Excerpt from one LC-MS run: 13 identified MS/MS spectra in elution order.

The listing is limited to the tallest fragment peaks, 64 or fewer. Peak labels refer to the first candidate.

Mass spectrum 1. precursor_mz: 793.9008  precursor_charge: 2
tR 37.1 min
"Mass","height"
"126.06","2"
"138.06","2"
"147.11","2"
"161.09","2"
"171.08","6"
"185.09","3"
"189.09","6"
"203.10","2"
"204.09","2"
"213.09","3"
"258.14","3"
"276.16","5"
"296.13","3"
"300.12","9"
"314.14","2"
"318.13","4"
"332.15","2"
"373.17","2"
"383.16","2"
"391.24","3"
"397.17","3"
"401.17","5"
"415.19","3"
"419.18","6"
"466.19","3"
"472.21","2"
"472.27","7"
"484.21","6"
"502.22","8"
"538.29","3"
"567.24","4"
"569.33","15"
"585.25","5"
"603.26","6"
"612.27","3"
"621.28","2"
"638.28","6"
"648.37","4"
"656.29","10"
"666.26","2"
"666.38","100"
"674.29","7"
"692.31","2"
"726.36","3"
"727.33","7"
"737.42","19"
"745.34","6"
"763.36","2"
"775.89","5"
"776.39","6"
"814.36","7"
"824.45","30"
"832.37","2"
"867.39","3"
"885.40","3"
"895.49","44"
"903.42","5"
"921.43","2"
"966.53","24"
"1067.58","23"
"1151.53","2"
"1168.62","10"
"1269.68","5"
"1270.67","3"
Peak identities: {"147.11": "y1 +K", "276.16": "y2 +E", "472.27": "y4 +PV", "569.33": "y5 +P", "666.38": "y6 +P", "737.42": "y7 +A", "824.45": "y8 +S", "895.49": "y9 +A", "966.53": "y10 +A", "1067.58": "y11 +T", "1168.62": "y12 +T", "1269.68": "y13 +T", "189.09": "b2 +ST", "318.13": "b3 +E", "419.18": "b4 +T", "621.28": "b6 +TT", "692.31": "b7 +A", "763.36": "b8 +A", "921.43": "b10 +SA", "258.14": "y2-H2O", "648.37": "y6-H2O", "171.08": "b2-H2O", "300.12": "b3-H2O", "401.17": "b4-H2O", "502.22": "b5-H2O", "603.26": "b6-H2O", "674.29": "b7-H2O", "745.34": "b8-H2O", "832.37": "b9-H2O", "903.42": "b10-H2O", "161.09": "a2", "185.09": "int TT-H2O", "203.10": "int TT", "314.14": "int TET-H2O", "332.15": "int TET", "391.24": "int PPPV"}
Peptide: STETTTAASAPPPVEK
How sure: 99%
Also possible: none close

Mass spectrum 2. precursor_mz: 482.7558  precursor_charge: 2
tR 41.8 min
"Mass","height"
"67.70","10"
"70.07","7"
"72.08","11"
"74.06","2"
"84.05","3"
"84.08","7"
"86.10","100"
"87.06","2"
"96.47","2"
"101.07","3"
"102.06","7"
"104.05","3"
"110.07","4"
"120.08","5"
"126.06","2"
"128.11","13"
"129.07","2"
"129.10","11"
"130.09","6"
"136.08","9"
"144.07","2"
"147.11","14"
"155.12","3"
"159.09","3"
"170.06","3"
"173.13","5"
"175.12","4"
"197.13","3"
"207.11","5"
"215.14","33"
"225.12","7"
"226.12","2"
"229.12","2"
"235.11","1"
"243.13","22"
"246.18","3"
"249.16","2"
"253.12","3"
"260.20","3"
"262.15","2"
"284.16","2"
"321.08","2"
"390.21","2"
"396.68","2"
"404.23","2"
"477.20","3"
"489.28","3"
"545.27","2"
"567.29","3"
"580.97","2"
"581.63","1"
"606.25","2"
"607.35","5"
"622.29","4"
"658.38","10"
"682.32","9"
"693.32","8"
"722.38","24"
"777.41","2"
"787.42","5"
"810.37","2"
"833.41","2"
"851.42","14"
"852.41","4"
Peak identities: {"147.11": "y1 +K", "246.18": "y2 +V", "607.35": "y5 +TM(+15.99)L", "722.38": "y6 +D", "851.42": "y7 +E", "243.13": "b2 +LE", "606.25": "b5 +DTM(+15.99)", "129.10": "y1-H2O", "130.09": "y1-NH3", "489.28": "y4-NH3", "658.38": "y6-CH4SO", "787.42": "y7-CH4SO", "833.41": "y7-H2O", "225.12": "b2-H2O", "215.14": "a2", "477.20": "int DTM(+15.99)L", "72.08": "Imm-V", "74.06": "Imm-T", "84.05": "Imm-E-H2O", "84.08": "Imm-K-NH3", "86.10": "Imm-L/I", "102.06": "Imm-E", "104.05": "Imm-M"}
Peptide: LEDTM(+15.99)LVK
How sure: 99%
Also possible: none close

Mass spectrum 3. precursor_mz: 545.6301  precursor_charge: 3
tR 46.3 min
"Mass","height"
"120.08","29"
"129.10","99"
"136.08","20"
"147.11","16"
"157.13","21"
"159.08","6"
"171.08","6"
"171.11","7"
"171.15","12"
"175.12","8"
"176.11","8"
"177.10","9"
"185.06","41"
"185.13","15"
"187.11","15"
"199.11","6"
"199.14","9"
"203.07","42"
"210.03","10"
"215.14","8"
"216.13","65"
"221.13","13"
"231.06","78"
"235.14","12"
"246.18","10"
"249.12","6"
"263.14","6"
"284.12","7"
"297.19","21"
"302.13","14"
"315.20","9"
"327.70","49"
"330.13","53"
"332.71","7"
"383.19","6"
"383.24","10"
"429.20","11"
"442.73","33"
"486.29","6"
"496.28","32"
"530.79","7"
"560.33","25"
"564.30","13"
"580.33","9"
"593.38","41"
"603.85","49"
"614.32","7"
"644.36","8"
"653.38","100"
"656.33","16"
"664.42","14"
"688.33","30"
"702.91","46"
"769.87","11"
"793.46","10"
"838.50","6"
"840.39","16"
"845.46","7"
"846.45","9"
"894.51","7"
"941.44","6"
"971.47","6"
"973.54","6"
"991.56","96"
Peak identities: {"147.11": "y1 +K", "246.18": "y2 +V", "383.24": "y3 +H", "593.38": "y5 +PI", "297.19": "y5 2+", "664.42": "y6 +A", "332.71": "y6 2+", "793.46": "y7 +E", "894.51": "y8 +T", "991.56": "y9 +P", "496.28": "y9 2+", "560.33": "y10 2+ +K", "603.85": "y11 2+ +S", "653.38": "y12 2+ +V", "702.91": "y13 2+ +V", "231.06": "b2 +DD", "330.13": "b3 +V", "429.20": "b4 +V", "971.47": "b9", "129.10": "y1-H2O", "973.54": "y9-H2O", "203.07": "a2", "302.13": "a3", "171.11": "int PT-CO", "171.15": "int VV-CO", "187.11": "int VS", "199.11": "int PT", "199.14": "int VV", "216.13": "int SK", "315.20": "int VSK"}
Peptide: DDVVSKPTEAPIHVK
How sure: 99%
Also possible: none close

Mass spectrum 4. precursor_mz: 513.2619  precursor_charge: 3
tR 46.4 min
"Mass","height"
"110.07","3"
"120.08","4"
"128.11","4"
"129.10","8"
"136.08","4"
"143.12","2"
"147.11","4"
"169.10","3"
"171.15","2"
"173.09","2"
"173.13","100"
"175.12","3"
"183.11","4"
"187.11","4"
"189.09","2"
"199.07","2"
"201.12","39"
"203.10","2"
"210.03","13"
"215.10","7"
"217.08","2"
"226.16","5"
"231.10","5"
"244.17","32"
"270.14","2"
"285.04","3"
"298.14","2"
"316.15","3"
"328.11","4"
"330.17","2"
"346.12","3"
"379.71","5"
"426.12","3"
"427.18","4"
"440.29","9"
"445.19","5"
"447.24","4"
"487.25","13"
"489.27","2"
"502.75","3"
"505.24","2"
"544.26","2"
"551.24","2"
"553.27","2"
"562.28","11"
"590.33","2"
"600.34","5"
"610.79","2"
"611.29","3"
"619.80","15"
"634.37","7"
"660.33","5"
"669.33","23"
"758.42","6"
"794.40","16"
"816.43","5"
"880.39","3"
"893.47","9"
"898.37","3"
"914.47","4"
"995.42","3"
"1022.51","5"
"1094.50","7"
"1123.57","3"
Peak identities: {"147.11": "y1 +K", "244.17": "y2 +P", "440.29": "y4 +PV", "634.37": "y6 +GH", "794.40": "y7 +C(+57.02)", "893.47": "y8 +V", "447.24": "y8 2+", "1022.51": "y9 +E", "562.28": "y10 2+ +T", "619.80": "y11 2+ +D", "669.33": "y12 2+ +V", "201.12": "b2 +TV", "129.10": "y1-H2O", "226.16": "y2-H2O", "502.75": "y9-H2O 2+", "553.27": "y10-H2O 2+", "610.79": "y11-H2O 2+", "660.33": "y12-H2O 2+", "183.11": "b2-H2O", "173.13": "a2", "187.11": "int VD-CO", "189.09": "int DT-CO", "199.07": "int DT-H2O", "203.10": "int TE-CO", "215.10": "int VD", "217.08": "int DT", "231.10": "int TE", "298.14": "int VDT-H2O", "316.15": "int VDT", "328.11": "int DTE-H2O", "330.17": "int TEV", "346.12": "int DTE", "445.19": "int VDTE", "110.07": "Imm-H", "611.29": "y11-H2O 2+ M+1"}
Peptide: TVVDTEVC(+57.02)GHPVPK
How sure: 99%
Also possible: none close

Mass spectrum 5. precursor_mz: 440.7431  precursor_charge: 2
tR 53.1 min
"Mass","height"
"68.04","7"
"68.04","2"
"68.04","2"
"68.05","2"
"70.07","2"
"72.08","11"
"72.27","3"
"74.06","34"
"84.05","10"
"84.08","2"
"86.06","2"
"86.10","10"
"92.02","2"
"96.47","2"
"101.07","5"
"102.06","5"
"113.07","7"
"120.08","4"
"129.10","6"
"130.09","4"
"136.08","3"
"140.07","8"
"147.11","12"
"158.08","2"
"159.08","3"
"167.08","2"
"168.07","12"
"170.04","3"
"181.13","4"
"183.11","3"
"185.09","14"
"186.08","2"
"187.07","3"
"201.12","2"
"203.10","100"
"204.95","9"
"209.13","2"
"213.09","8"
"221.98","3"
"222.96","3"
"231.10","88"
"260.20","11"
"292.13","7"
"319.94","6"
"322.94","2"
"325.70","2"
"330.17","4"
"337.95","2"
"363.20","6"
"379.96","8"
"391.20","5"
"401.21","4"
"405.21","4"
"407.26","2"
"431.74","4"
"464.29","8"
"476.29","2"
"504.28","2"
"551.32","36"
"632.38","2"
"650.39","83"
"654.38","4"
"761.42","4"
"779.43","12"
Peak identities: {"147.11": "y1 +K", "260.20": "y2 +I", "407.26": "y3 +F", "464.29": "y4 +G", "551.32": "y5 +S", "650.39": "y6 +V", "325.70": "y6 2+", "779.43": "y7 +E", "231.10": "b2 +TE", "330.17": "b3 +V", "129.10": "y1-H2O", "130.09": "y1-NH3", "632.38": "y6-H2O", "761.42": "y7-H2O", "213.09": "b2-H2O", "74.06": "a1", "203.10": "a2", "431.74": "precursor-H2O 2+", "292.13": "int SGF", "391.20": "int VSGF", "405.21": "int SGFI", "72.08": "Imm-V", "84.05": "Imm-E-H2O", "84.08": "Imm-K-NH3", "86.10": "Imm-L/I", "102.06": "Imm-E", "120.08": "Imm-F"}
Peptide: TEVSGFIK
How sure: 99%
Also possible: none close

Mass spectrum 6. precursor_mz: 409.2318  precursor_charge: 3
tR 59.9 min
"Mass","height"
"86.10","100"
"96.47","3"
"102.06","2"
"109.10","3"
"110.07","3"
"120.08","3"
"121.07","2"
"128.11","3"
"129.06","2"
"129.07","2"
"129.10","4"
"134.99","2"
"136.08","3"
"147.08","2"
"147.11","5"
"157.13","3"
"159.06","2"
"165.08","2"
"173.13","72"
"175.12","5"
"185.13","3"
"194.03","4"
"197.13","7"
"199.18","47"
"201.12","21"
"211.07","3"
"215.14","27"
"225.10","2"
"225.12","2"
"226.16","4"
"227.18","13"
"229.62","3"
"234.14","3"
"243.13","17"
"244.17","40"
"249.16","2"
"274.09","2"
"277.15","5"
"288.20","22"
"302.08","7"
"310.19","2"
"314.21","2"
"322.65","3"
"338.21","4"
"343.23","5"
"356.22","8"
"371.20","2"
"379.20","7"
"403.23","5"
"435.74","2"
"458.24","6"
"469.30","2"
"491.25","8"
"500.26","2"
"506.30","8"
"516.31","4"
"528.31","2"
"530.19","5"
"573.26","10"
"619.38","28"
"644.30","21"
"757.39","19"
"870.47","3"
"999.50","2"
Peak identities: {"147.11": "y1 +K", "234.14": "y2 +S", "371.20": "y3 +H", "458.24": "y4 +S", "229.62": "y4 2+", "573.26": "y5 +D", "644.30": "y6 +A", "322.65": "y6 2+", "757.39": "y7 +L", "379.20": "y7 2+", "870.47": "y8 +I", "435.74": "y8 2+", "500.26": "y9 2+ +E", "227.18": "b2 +LI", "356.22": "b3 +E", "469.30": "b4 +I", "129.10": "y1-H2O", "491.25": "y9-H2O 2+", "338.21": "b3-H2O", "199.18": "a2", "403.23": "precursor-H2O 3+", "157.13": "int LA-CO", "185.13": "int LA", "215.14": "int IE-CO", "225.10": "int SH", "225.12": "int IE-H2O", "243.13": "int IE", "86.10": "Imm-L/I", "102.06": "Imm-E", "110.07": "Imm-H"}
Peptide: LIEILADSHSK
How sure: 99%
Also possible: none close

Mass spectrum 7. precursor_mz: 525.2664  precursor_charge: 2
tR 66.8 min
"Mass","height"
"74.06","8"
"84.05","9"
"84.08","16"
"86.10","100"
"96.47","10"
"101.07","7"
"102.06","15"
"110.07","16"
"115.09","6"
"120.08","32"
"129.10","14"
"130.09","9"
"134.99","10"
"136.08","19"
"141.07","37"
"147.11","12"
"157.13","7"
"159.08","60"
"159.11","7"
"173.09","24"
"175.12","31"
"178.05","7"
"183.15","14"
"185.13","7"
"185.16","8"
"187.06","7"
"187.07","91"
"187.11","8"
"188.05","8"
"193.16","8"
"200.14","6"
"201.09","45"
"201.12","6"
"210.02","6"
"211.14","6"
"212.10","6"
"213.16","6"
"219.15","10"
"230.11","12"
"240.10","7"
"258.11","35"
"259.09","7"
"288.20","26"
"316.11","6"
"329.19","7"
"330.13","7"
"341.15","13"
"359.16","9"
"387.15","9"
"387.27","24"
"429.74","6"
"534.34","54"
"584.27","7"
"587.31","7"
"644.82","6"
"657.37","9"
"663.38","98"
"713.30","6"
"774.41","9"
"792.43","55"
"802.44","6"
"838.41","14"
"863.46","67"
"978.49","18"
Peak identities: {"175.12": "y1 +R", "288.20": "y2 +L", "387.27": "y3 +V", "534.34": "y4 +F", "663.38": "y5 +E", "792.43": "y6 +E", "863.46": "y7 +A", "978.49": "y8 +D", "187.07": "b2 +AD", "258.11": "b3 +A", "387.15": "b4 +E", "774.41": "y6-H2O", "240.10": "b3-H2O", "159.08": "a2", "230.11": "a3", "359.16": "a4", "173.09": "int AE-CO", "185.16": "int VL-CO", "201.09": "int AE", "213.16": "int VL", "259.09": "int EE", "316.11": "int DAE", "330.13": "int AEE", "84.05": "Imm-E-H2O", "86.10": "Imm-L/I", "102.06": "Imm-E", "120.08": "Imm-F"}
Peptide: ADAEEFVLR
How sure: 99%
Also possible: none close

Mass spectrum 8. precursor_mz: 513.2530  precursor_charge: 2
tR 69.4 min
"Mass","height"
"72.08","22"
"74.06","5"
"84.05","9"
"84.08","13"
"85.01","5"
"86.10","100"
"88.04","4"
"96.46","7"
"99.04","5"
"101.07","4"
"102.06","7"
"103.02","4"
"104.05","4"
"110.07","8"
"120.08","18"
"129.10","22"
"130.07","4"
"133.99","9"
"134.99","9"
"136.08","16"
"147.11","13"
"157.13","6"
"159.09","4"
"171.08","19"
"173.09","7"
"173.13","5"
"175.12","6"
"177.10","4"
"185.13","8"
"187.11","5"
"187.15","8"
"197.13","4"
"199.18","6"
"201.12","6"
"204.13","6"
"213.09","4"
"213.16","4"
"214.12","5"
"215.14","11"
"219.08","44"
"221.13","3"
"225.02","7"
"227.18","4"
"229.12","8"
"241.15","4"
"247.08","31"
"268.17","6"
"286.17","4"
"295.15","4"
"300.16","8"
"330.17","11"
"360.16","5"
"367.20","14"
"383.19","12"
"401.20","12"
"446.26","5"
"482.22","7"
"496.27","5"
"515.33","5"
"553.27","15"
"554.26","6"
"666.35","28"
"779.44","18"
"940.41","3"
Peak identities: {"147.11": "y1 +K", "204.13": "y2 +G", "367.20": "y3 +Y", "482.22": "y4 +D", "553.27": "y5 +A", "666.35": "y6 +L", "779.44": "y7 +I", "247.08": "b2 +DM", "360.16": "b3 +I", "129.10": "y1-H2O", "187.11": "y2-NH3", "88.04": "a1", "219.08": "a2", "157.13": "int LA-CO", "185.13": "int LA", "199.18": "int IL-CO", "227.18": "int IL", "300.16": "int LAD", "84.08": "Imm-K-NH3", "86.10": "Imm-L/I", "104.05": "Imm-M", "136.08": "Imm-Y"}
Peptide: DMILADYGK
How sure: 99%
Also possible: none close

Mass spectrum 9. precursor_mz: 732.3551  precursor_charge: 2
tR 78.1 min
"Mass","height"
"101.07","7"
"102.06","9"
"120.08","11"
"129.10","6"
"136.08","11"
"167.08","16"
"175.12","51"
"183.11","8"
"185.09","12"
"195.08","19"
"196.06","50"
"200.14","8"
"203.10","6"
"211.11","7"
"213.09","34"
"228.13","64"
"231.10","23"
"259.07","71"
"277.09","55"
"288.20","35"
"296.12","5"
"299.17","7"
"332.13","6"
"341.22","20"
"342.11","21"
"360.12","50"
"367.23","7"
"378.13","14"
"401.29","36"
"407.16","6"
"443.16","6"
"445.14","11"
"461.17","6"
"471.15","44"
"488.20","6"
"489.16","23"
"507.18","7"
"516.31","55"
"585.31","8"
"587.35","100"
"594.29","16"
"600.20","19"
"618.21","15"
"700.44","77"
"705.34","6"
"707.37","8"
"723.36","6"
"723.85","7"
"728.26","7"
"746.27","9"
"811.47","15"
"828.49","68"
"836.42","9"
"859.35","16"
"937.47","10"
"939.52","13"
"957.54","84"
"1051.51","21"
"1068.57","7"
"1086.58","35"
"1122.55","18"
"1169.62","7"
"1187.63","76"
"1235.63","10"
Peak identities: {"175.12": "y1 +R", "288.20": "y2 +I", "401.29": "y3 +I", "516.31": "y4 +D", "587.35": "y5 +A", "700.44": "y6 +L", "828.49": "y7 +Q", "957.54": "y8 +E", "1086.58": "y9 +E", "1187.63": "y10 +T", "277.09": "b2 +EM(+15.99)", "378.13": "b3 +T", "507.18": "b4 +E", "811.47": "y7-NH3", "939.52": "y8-H2O", "1068.57": "y9-H2O", "1169.62": "y10-H2O", "585.31": "y10-H2O 2+", "213.09": "b2-CH4SO", "259.07": "b2-H2O", "360.12": "b3-H2O", "489.16": "b4-H2O", "618.21": "b5-H2O", "746.27": "b6-H2O", "859.35": "b7-H2O", "102.06": "a1", "723.85": "precursor-NH3 2+", "203.10": "int TE-CO", "231.10": "int TE", "488.20": "int TEEQ", "101.07": "Imm-Q"}
Peptide: EM(+15.99)TEEQLADIIR
How sure: 99%
Also possible: none close

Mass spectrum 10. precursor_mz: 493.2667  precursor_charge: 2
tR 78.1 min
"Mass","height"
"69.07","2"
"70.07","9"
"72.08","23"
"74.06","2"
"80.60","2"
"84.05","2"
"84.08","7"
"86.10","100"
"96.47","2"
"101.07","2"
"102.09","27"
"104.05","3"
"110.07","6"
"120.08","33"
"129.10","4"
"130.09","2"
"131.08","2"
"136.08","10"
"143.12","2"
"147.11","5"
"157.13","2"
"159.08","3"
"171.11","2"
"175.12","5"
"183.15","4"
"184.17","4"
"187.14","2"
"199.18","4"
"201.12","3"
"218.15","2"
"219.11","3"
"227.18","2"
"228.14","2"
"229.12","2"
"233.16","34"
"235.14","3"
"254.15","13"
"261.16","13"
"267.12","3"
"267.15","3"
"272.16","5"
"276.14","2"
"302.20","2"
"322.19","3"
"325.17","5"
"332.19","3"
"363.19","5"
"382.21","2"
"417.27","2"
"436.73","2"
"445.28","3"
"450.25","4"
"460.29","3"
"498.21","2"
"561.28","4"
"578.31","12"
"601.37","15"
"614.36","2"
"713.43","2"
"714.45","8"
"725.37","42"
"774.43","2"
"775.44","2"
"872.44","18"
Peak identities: {"175.12": "y1 +R", "322.19": "y2 +F", "450.25": "y3 +Q", "578.31": "y4 +Q", "725.37": "y5 +F", "363.19": "y5 2+", "872.44": "y6 +F", "436.73": "y6 2+", "261.16": "b2 +IF", "561.28": "y4-NH3", "233.16": "a2", "276.14": "int FQ", "84.05": "Imm-Q-NH3", "86.10": "Imm-L/I", "101.07": "Imm-Q", "120.08": "Imm-F"}
Peptide: IFFQQFR
How sure: 99%
Also possible: none close

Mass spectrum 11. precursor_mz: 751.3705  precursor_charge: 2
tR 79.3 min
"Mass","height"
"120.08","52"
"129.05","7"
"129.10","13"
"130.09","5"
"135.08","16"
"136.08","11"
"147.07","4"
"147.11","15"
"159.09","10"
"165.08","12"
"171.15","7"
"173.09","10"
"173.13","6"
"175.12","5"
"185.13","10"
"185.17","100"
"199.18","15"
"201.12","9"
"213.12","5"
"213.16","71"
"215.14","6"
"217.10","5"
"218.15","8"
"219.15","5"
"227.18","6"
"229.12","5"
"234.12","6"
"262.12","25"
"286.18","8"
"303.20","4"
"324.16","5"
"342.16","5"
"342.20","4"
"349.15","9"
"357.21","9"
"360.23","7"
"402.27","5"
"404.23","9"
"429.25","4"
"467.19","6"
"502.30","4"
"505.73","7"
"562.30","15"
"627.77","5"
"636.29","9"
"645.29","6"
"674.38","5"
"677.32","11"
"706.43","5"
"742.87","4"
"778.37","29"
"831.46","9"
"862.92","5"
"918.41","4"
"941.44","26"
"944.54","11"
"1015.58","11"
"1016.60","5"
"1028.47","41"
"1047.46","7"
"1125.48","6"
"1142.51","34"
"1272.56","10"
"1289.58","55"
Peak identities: {"147.11": "y1 +K", "218.15": "y2 +A", "404.23": "y3 +W", "562.30": "y5 +GT", "677.32": "y6 +D", "778.37": "y7 +T", "941.44": "y8 +Y", "1028.47": "y9 +S", "1142.51": "y10 +N", "1289.58": "y11 +F", "645.29": "y11 2+", "213.16": "b2 +LV", "360.23": "b3 +F", "129.10": "y1-H2O", "130.09": "y1-NH3", "201.12": "y2-NH3", "505.73": "y9-H2O 2+", "1125.48": "y10-NH3", "1272.56": "y11-NH3", "636.29": "y11-H2O 2+", "185.17": "a2", "234.12": "int FN-CO", "262.12": "int FN", "349.15": "int FNS", "120.08": "Imm-F", "136.08": "Imm-Y", "159.09": "Imm-W"}
Peptide: LVFNSYTDGTWAK
How sure: 99%
Also possible: none close

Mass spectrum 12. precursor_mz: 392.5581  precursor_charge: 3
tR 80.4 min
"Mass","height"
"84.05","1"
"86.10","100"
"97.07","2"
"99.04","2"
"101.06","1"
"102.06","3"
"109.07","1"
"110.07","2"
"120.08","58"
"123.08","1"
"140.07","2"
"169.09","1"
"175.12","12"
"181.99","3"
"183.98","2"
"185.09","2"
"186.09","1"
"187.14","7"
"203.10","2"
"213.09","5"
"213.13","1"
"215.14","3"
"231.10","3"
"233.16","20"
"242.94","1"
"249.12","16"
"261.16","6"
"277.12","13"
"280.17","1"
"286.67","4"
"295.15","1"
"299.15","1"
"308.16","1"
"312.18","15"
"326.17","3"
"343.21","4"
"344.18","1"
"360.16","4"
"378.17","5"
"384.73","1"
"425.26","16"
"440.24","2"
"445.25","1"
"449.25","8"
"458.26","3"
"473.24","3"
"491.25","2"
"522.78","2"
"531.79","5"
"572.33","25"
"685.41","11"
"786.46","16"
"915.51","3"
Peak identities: {"175.12": "y1 +R", "312.18": "y2 +H", "425.26": "y3 +I", "213.13": "y3 2+", "572.33": "y4 +F", "286.67": "y4 2+", "685.41": "y5 +L", "343.21": "y5 2+", "786.46": "y6 +T", "915.51": "y7 +E", "458.26": "y7 2+", "531.79": "y8 2+ +F", "261.16": "b2 +IF", "491.25": "b4 +ET", "295.15": "y2-NH3", "384.73": "y6-H2O 2+", "449.25": "y7-H2O 2+", "522.78": "y8-H2O 2+", "473.24": "b4-H2O", "233.16": "a2", "187.14": "int TL-CO", "203.10": "int ET-CO", "213.09": "int ET-H2O", "215.14": "int TL", "231.10": "int ET", "249.12": "int FE-CO", "277.12": "int FE", "360.16": "int FET-H2O", "378.17": "int FET", "84.05": "Imm-E-H2O", "86.10": "Imm-L/I", "102.06": "Imm-E", "110.07": "Imm-H", "120.08": "Imm-F"}
Peptide: IFETLFIHR
How sure: 99%
Also possible: none close

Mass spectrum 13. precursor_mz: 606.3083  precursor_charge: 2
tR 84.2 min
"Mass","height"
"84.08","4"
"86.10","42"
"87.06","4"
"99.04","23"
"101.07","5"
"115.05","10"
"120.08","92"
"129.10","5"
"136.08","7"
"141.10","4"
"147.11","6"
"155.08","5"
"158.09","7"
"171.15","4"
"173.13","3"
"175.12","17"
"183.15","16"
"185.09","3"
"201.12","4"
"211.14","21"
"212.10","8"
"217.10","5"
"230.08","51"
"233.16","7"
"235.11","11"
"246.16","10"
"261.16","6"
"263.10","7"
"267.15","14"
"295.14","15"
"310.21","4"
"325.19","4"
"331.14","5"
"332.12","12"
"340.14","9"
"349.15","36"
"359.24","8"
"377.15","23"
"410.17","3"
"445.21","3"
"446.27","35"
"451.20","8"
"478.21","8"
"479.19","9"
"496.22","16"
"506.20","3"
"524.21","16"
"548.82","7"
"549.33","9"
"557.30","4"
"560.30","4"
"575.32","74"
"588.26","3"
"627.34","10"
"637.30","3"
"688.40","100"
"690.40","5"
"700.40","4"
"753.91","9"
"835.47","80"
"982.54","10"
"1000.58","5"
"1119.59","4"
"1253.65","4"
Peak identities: {"175.12": "y1 +R", "246.16": "y2 +A", "359.24": "y3 +L", "446.27": "y4 +S", "575.32": "y5 +E", "688.40": "y6 +I", "835.47": "y7 +F", "982.54": "y8 +F", "115.05": "b2 +GG", "230.08": "b3 +D", "377.15": "b4 +F", "524.21": "b5 +F", "637.30": "b6 +I", "158.09": "y1-NH3", "557.30": "y5-H2O", "506.20": "b5-H2O", "87.06": "a2", "349.15": "a4", "496.22": "a5", "173.13": "int SL-CO", "201.12": "int SL", "233.16": "int FI-CO", "235.11": "int DF-CO", "261.16": "int FI", "263.10": "int DF", "267.15": "int FF-CO", "295.14": "int FF", "410.17": "int DFF", "86.10": "Imm-L/I", "120.08": "Imm-F"}
Peptide: GGDFFIESLAR
How sure: 99%
Also possible: none close

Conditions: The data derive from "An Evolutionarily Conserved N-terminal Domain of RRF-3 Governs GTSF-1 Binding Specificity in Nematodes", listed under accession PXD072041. Organisms in this study: Caenorhabditis briggsae and Pristionchus pacificus. The study tests whether the nematode GTSF-1 binds the RNA-dependent RNA polymerase RRF-3, rather than PIWI, across nematode species, and maps the binding domain. Immunoprecipitation with mass spectrometry of GTSF-1 from gravid adult lysates of C. briggsae and P. pacificus was compared with rabbit IgG control pull-downs or gtsf-1 deletion animals, with 4 biological replicates. Digestion: trypsin. Instrument: Q Exactive Plus, HCD.